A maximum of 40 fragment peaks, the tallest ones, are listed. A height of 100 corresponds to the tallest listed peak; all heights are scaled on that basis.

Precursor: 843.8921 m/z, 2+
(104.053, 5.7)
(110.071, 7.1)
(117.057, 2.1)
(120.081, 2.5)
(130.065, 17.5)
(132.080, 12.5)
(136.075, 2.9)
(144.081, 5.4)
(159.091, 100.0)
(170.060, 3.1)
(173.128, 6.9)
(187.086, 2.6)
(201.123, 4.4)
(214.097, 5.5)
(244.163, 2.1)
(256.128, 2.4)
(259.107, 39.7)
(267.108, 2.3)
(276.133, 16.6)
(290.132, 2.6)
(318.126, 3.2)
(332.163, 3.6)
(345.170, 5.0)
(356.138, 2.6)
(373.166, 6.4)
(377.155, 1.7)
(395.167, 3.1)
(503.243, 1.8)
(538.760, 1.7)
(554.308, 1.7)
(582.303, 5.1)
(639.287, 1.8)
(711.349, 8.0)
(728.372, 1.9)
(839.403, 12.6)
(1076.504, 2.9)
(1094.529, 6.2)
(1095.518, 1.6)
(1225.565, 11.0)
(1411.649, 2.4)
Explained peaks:
m/z 276.133: y2 +WA
m/z 201.123: b2 +SI
m/z 332.163: b3 +M
m/z 582.303: b5 +IH
m/z 711.349: b6 +E
m/z 839.403: b7 +Q
m/z 1094.529: b10 +PSA
m/z 1225.565: b11 +M
m/z 1411.649: b12 +W
m/z 503.243: b9-H2O++
m/z 1076.504: b10-H2O
m/z 538.760: b10-H2O++
m/z 173.128: a2
m/z 554.308: a5
m/z 256.128: int(PSA)
m/z 267.108: int(HE)
m/z 290.132: int(MW-CO)
m/z 318.126: int(MW)
m/z 345.170: int(WW-CO)
m/z 373.166: int(WW)
m/z 377.155: int(HEQ-H2O)
m/z 395.167: int(HEQ)
m/z 104.053: immonium M
m/z 110.071: immonium H
m/z 159.091: immonium W
Best hit: SIMIHEQPSAMWWA
Confidence: almost certain
Alternatives: none
Elemental formula: C77H111N19O20S2
Explained intensity: 68%
Precursor neutral mass: 1685.770 Da
Order not shown by the fragments: S1-I2, I4-H5, P8-A10, W13-A14

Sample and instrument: Proteins were cut into peptides with trypsin. Measurements were performed with Q Exactive as the instrument. Charge deconvolution was applied to those fragments whose charge was readable.